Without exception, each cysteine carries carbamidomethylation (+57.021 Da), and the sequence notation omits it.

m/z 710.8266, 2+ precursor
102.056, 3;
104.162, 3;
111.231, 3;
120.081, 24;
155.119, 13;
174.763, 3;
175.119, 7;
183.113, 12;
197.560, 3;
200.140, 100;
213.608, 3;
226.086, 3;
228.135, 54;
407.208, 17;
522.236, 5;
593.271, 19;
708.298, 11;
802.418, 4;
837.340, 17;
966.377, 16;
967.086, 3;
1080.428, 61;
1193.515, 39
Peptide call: NIINEEDADTMR
Chance of being right: 99%
Elemental formula: C56H93N17O24S; Precursor mass error: +6.1 ppm; Matched intensity: 83%; Protein: Remodeling and spacing factor 1 (Rsf1, E9PWW9); Observed mass: 1419.639 Da; Order taken from the database: N1-I2, T10-M11
Fragment ions: 102.06: imm(E), 175.12: y1, 200.14: a2, 228.14: b2, 407.21: y3, 522.24: y4, 593.27: y5, 708.30: y6, 837.34: y7, 966.38: y8, 1080.43: y9, 1193.52: y10

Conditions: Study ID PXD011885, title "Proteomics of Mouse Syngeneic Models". The origin of the sample is Mus musculus. Experimental condition: strain: F9; tumor type: teratocarcinoma; extract: membrane-enriched fraction. The peptides result from digestion with trypsin. Instrument and fragmentation method: Q Exactive, HCD.